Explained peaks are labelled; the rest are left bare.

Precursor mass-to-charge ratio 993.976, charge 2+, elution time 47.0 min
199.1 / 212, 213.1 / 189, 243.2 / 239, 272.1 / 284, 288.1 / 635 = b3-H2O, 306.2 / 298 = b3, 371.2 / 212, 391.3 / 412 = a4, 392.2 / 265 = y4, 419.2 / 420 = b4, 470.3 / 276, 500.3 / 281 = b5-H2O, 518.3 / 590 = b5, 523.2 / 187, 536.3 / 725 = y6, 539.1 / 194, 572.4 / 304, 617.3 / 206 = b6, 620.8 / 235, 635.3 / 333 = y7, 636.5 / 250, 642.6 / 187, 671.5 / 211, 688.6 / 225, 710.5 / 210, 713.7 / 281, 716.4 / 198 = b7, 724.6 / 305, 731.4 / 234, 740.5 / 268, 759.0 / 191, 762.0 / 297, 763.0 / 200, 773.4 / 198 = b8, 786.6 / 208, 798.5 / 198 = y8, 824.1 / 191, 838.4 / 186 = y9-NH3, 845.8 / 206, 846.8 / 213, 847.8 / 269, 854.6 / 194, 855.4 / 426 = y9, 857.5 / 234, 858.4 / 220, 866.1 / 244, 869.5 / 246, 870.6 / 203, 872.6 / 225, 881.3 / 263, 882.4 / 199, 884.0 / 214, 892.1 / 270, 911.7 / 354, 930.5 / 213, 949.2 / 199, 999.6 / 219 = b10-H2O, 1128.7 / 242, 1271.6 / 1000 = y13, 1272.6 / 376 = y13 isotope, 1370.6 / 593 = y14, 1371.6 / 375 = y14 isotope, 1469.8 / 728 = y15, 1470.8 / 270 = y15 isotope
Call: FSALVVVGDEN[Deamidated]GYVGSGMGK [95%]
Modified residues: deamidation on N11 | Elemental formula: C87H135N21O30S | Calculated monoisotopic mass: 1985.9404 Da | Bonds covered: 11 of 19 | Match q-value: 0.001 | Taxon: Ruminiclostridium cellulolyticum | Measured neutral mass: 1985.937 Da

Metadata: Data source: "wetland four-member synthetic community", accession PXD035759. The sample: organism: Ruminiclostridium cellulolyticum + Desulfovibrio vulgaris + Methanospirillum hungatei + Methanosaeta concilii; strain: H10 + Hildenborough + JF-1 + GP6; material: cells (quad-culture cell pellet); medium: modified VM medium with 10 g/L cellulose. Protein cleavage by trypsin. Mass spectrometer LTQ Orbitrap Elite, fragmentation HCD. The fragment scans are low resolution (about ±0.5 m/z).